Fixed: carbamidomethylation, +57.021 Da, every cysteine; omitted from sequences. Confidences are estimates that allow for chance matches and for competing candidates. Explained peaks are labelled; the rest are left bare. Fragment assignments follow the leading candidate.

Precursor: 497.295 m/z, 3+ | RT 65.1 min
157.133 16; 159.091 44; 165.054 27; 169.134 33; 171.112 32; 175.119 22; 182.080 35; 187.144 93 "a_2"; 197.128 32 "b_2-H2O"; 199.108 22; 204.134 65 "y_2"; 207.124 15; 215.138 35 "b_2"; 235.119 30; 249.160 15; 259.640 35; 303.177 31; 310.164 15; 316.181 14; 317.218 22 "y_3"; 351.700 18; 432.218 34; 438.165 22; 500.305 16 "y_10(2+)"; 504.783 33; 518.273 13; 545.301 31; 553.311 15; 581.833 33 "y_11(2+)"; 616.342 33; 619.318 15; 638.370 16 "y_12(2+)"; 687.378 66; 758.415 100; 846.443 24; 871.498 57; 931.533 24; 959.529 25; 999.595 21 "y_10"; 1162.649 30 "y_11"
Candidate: ITIYSSRPGVVIGK - 90%
Modifications: none
Source protein: Small ribosomal subunit protein uS3 (rpsC, Q1LI43)
Location: 66-79
Organism: Cupriavidus metallidurans
Precursor neutral mass: 1488.863 Da
Likely co-fragmented peptide: TPVSPHLAAALEGAR (3+), giving 175.119 y_1; 199.108 b_2; 303.177 y_3; 432.218 y_4; 545.301 y_5; 616.342 y_6; 619.318 b_6; 687.378 y_7; 758.415 y_8; 871.498 y_9

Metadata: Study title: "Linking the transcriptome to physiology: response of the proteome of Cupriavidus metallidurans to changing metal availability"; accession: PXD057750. The sample comes from Cupriavidus metallidurans CH34. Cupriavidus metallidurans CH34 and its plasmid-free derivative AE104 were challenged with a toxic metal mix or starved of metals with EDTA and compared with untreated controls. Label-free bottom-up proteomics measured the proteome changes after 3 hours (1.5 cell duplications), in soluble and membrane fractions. Recorded for this sample: medium: Tris-buffered mineral salt medium with sodium gluconate. Proteolytic enzyme: trypsin. Instrument used: Orbitrap Exploris 480. Fragmentation used: HCD.